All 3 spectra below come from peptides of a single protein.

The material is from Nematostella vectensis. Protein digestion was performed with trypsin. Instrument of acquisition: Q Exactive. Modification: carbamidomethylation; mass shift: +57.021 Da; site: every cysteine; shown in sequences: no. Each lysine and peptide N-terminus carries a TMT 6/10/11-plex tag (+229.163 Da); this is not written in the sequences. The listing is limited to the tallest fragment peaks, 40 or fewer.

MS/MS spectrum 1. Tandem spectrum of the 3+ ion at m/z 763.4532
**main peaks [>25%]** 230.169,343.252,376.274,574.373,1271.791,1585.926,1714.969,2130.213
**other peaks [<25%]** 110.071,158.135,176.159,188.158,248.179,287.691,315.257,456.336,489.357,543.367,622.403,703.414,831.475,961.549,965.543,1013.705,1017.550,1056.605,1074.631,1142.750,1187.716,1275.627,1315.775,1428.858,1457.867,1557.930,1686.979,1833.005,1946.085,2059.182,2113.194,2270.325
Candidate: LLSLKEEWQEPTK (prob. 0.99)
Peak identities:
- whole tag, 230.169
- y3++, 287.691
- a1, 315.257
- b1, 343.252
- y1, 376.274
- b2, 456.336
- b3, 543.367
- y3, 574.373
- y4, 703.414
- y5, 831.475
- b5, 1013.705
- y6, 1017.550
- b6, 1142.750
- b7, 1271.791
- y8, 1275.627
- b8, 1457.867
- a9, 1557.930
- b9, 1585.926
- a10, 1686.979
- b10, 1714.969
- y11, 1833.005
- y12, 1946.085

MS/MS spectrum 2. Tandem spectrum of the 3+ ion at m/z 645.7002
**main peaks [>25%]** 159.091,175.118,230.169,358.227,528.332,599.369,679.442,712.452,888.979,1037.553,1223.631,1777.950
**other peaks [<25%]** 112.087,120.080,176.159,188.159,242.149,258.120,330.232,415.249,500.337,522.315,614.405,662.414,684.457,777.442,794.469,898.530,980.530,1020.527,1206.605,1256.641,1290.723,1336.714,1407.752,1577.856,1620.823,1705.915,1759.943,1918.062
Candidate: QGIALWGGEDFKR (prob. 0.99)
Peak identities:
- imm. R-NH3, 112.087
- imm. F, 120.080
- imm. W, 159.091
- y1, 175.118
- whole tag, 230.169
- internal-GIA, 242.149
- a1, 330.232
- b1, 358.227
- b2, 415.249
- a3, 500.337
- b3, 528.332
- b4, 599.369
- y3-NH3, 662.414
- y3, 679.442
- a5, 684.457
- b5, 712.452
- y4-NH3, 777.442
- y4, 794.469
- b6, 898.530
- y6, 980.530
- y7-NH3, 1020.527
- y7, 1037.553
- y8-NH3, 1206.605
- y8, 1223.631
- b10, 1256.641
- y9, 1336.714
- y10, 1407.752
- y12, 1577.856

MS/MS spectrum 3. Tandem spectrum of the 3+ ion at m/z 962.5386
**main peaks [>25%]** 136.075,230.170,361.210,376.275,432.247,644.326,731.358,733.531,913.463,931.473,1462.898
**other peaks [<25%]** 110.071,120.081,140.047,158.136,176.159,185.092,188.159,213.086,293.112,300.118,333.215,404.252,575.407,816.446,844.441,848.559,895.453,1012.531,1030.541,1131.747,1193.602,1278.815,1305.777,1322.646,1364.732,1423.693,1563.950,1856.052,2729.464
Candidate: MAPDSISVYETPSFGLLDKK (prob. 0.99)
Peak identities:
- imm. F, 120.081
- imm. Y, 136.075
- internal-PS, 185.092
- internal-PD, 213.086
- whole tag, 230.170
- internal-YE, 293.112
- internal-PDS, 300.118
- a1, 333.215
- b1, 361.210
- y1, 376.275
- a2, 404.252
- b2, 432.247
- b4, 644.326
- b5, 731.358
- y2, 733.531
- a6, 816.446
- b6, 844.441
- y3, 848.559
- b7-H2O, 913.463
- b7, 931.473
- b8-H2O, 1012.531
- b8, 1030.541
- y6, 1131.747
- b9, 1193.602
- y7, 1278.815
- b10, 1322.646
- b11, 1423.693
- y9, 1462.898
- y10, 1563.950
- y12, 1856.052

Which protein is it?
RRM domain-containing protein (NEMVEDRAFT_v1g113484, A7SCN6).

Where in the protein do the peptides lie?
LLSLKEEWQEPTK (106-118), QGIALWGGEDFKR (189-201), MAPDSISVYETPSFGLLDKK (275-294).

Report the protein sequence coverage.
46 of the 647 residues, or 7%.